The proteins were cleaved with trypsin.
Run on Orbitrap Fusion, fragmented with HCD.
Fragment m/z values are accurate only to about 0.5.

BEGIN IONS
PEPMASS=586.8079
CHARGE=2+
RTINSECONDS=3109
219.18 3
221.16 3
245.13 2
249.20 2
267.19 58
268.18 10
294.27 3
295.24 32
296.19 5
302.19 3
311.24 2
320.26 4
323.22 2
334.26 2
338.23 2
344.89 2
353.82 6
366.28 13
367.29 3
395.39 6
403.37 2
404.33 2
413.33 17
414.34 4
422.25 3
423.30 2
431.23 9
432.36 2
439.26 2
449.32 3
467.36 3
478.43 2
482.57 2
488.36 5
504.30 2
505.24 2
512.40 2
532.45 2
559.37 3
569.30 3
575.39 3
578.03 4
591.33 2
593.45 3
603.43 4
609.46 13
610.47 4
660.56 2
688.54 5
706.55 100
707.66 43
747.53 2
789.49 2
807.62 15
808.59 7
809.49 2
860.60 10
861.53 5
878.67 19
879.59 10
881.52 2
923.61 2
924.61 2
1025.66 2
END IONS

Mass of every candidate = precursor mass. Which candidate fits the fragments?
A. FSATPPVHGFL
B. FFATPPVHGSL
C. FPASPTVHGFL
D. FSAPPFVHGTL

Result: B, FFATPPVHGSL. The b and y ion matches total 2 for A, 15 for B, 3 for C and 2 for D.

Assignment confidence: confident, 99%
Ions assigned:
y2	219.18
y4	413.33
y5	512.40
y6	609.46
y7	706.55
y7²⁺	353.82
y8	807.62
y9	878.67
y10	1025.66
b2	295.24
b3	366.28
b4	467.36
y7-H2O	688.54
y8-H2O	789.49
y9-H2O	860.60
b4-H2O	449.32
a2	267.19
precursor-H2O²⁺	578.03
b3 isotope	367.29
y4 isotope	414.34
y6 isotope	610.47
y7 isotope	707.66
y8 isotope	808.59
y9-H2O isotope	861.53